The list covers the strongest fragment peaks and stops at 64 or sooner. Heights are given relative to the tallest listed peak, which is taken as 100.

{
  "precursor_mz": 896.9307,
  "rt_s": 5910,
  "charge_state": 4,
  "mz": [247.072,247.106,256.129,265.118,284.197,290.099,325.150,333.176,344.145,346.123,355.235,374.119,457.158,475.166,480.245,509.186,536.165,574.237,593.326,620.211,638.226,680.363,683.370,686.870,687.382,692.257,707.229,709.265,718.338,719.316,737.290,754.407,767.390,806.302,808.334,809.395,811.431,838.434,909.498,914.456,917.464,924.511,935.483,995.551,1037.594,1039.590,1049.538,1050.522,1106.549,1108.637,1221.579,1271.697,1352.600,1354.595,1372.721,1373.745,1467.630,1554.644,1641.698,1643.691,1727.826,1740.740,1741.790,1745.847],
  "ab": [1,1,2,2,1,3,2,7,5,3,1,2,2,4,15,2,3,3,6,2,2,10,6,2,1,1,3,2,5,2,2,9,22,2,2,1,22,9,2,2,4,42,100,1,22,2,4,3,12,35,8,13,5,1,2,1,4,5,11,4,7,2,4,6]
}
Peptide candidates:
#1 KASEGPLAGILAYTEDEVVSSDMN[+0.9840]GNPASSIFDAK - near certain
Chemical formula: C154H242N38O58S
Theoretical neutral mass: 3583.6876 Da
Error: +1.7 ppm
Matched intensity: 89%
Protein match: Glyceraldehyde-3-phosphate dehydrogenase (GPD, Q8WZN0)
Measured neutral mass: 3583.694 Da
Residues the ladder does not order: K1-L7, E15-E17, D33-K35
Fragment assignments: y3 = 333.176, y4 = 480.245, y5 = 593.326, y6 = 680.363, y7 = 767.390, y8 = 838.434, y9 = 935.483, y10 = 1049.538, y11 = 1106.549, y12 = 1221.579, y13 = 1352.600, y14 = 1467.630, y15 = 1554.644, y16 = 1641.698, b7 = 683.370, b8 = 754.407, b9 = 811.431, b10 = 924.511, b11 = 1037.594, b12 = 1108.637, b13 = 1271.697, b14 = 1372.721, b14^2+ = 686.870, b17 = 1745.847, y9-H2O = 917.464, b17-H2O = 1727.826, b18-NH3^2+ = 914.456, b21-H2O^2+ = 1050.522, internal DM = 247.072, internal YT-H2O = 247.106, internal PAS = 256.129, internal YT = 265.118, internal GIL = 284.197, internal SSD = 290.099, internal DEV = 344.145, internal TED = 346.123, internal LAGI = 355.235, internal EDE = 374.119, internal TEDE = 475.166, internal YTED = 509.186

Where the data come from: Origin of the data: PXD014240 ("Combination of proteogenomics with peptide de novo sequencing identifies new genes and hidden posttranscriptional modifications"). The sample originates from Sordaria macrospora. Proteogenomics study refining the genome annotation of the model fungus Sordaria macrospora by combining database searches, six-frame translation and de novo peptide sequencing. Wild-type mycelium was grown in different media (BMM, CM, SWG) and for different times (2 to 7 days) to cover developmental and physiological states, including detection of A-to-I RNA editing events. Protease for the digest: trypsin.